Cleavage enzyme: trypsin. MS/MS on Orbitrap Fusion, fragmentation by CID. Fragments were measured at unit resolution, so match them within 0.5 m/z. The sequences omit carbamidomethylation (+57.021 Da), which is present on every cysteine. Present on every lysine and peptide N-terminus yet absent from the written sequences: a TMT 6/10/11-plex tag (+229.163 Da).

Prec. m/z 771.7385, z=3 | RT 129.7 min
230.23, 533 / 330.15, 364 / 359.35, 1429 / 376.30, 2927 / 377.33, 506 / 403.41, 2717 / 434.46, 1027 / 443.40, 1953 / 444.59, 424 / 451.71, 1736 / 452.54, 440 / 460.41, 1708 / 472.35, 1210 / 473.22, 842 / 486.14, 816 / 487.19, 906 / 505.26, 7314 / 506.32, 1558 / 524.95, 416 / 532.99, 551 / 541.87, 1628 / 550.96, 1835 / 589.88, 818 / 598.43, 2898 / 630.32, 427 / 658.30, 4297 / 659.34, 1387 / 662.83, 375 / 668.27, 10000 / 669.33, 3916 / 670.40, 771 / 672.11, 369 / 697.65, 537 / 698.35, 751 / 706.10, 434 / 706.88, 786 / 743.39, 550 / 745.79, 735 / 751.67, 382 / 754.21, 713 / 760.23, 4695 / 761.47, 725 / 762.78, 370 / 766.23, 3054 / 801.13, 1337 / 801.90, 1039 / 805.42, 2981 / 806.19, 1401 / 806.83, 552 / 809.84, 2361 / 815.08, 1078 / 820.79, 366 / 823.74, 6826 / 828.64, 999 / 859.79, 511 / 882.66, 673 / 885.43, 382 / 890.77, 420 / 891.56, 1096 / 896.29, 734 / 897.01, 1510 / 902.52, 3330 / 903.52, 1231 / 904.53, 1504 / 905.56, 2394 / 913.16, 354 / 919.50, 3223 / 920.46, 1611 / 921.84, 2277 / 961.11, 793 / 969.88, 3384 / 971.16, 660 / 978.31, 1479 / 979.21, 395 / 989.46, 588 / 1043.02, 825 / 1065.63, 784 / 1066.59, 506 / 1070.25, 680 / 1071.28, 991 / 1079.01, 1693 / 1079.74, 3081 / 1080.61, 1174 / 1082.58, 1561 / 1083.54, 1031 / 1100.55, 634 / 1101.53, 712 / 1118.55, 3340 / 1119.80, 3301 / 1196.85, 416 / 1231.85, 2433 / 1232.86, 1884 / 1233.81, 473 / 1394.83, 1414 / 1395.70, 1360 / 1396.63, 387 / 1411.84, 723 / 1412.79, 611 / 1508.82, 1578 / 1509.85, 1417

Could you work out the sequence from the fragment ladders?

The precursor is at m/z 771.7385, its charge is 3+, and its neutral mass is 2312.194 Da.

Series: y; read from: C-terminus; start: water plus a proton (19.018):
y1 376.30: +357.28 = K(+229.16)
y2 505.26: +128.96 = E
y3 668.27: +163.01 = Y
y4 805.42: +137.15 = H
y5 919.50: +114.08 = N
y6 1082.58: +163.08 = Y
Remaining mass between the last y ion and MH+: 1230.62 = an unresolved gap

We read the b series from the N-terminus, starting from a proton (1.007):
b2 472.35: +471.34 = a gap that fits E + L/I, or N + Q, after taking off the terminal +229.16 (order open)
b3 658.30: +185.95 = W
b5 902.52: +244.22 = a gap that fits D + E, or F + P, or L/I + M, or M(+15.99) + P (order open)
b6 989.46: +86.94 = S
b7 1118.55: +129.09 = E
b9 1394.83: +276.28 = a gap that fits E + F, or E + M(+15.99), or L/I + Y (order open)
b10 1508.82: +113.99 = N

The complement of y 1082.58 lies 113.08 from b 1118.55: L/I

These steps get as far as [471.34]W[244.22]SELYNHYEK, leaving the gaps open. Read L as L or I.

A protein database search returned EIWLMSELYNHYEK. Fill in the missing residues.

The gap of 471.34 is [TMT6plex]-EI, calculated 471.290.
The gap of 244.22 is LM, calculated 244.125.
The whole peptide comes to 2312.192 Da, against 2312.194 measured.

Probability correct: 0.99
Peaks accounted for:
376.30: y1
505.26: y2
668.27: y3
805.42: y4
403.41: y4(2+)
919.50: y5
460.41: y5(2+)
1082.58: y6
541.87: y6(2+)
598.43: y7(2+)
662.83: y8(2+)
828.64: y11(2+)
921.84: y12(2+)
978.31: y13(2+)
472.35: b2
658.30: b3
902.52: b5
989.46: b6
1118.55: b7
1394.83: b9
1508.82: b10
823.74: b11(2+)
969.88: b13(2+)
487.19: y2-H2O
1100.55: b7-H2O
550.96: b7-H2O(2+)
630.32: a3
743.39: a4
377.33: y1+i
506.32: y2+i
659.34: b3+i
669.33: y3+i
903.52: b5+i
920.46: y5+i
1083.54: y6+i
1395.70: b9+i
1509.85: b10+i